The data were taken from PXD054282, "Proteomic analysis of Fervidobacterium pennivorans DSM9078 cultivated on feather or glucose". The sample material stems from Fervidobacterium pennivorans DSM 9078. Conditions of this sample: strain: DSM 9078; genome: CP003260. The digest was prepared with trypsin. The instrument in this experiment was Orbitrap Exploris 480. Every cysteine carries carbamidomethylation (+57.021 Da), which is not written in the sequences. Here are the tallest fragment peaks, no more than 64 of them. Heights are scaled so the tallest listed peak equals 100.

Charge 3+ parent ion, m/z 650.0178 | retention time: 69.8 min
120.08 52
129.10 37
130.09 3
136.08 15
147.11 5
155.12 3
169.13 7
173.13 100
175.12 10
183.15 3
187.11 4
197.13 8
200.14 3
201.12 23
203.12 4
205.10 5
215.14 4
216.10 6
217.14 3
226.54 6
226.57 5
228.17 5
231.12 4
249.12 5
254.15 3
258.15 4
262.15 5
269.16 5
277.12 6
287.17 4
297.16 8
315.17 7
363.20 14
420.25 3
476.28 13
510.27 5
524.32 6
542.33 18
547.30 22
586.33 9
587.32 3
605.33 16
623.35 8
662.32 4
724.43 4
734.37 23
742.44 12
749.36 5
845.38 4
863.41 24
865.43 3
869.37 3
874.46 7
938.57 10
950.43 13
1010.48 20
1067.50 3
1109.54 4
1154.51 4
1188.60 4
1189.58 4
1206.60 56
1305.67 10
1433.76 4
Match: SLGGTVKVPVFEEEITSR - almost certain
Molecular formula: C86H142N22O29
Calculated monoisotopic mass: 1947.0313 Da
Error: +0.1 ppm
Intensity explained: 68%
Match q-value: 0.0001
From protein: Uncharacterized protein (Ferpe_1834, H9UEE2)
Observed mass: 1947.032 Da
Stretches of unproven order: S1-L2, T5-V6
Interpreted peaks:
120.08 52 F immonium
129.10 37 ?
130.09 3 ?
136.08 15 ?
147.11 5 ?
155.12 3 ?
169.13 7 int VP-CO
173.13 100 a2
175.12 10 y1
183.15 3 ?
187.11 4 ?
197.13 8 int VP
200.14 3 ?
201.12 23 b2
203.12 4 ?
205.10 5 ?
215.14 4 int IT
216.10 6 int GGT
217.14 3 ?
226.54 6 ?
226.57 5 ?
228.17 5 int VK
231.12 4 ?
249.12 5 int FE-CO
254.15 3 ?
258.15 4 b3
262.15 5 y2
269.16 5 ?
277.12 6 int FE
287.17 4 a4
297.16 8 b4-H2O
315.17 7 b4
363.20 14 y3
420.25 3 b9(2+)
476.28 13 y4
510.27 5 ?
524.32 6 ?
542.33 18 ?
547.30 22 ?
586.33 9 ?
587.32 3 y5-H2O
605.33 16 y5
623.35 8 ?
662.32 4 ?
724.43 4 b8-H2O
734.37 23 y6
742.44 12 b8
749.36 5 ?
845.38 4 ?
863.41 24 y7
865.43 3 ?
869.37 3 ?
874.46 7 y16(2+)
938.57 10 b10
950.43 13 ?
1010.48 20 y8
1067.50 3 ?
1109.54 4 y9
1154.51 4 ?
1188.60 4 ?
1189.58 4 y10-NH3
1206.60 56 y10
1305.67 10 y11
1433.76 4 y12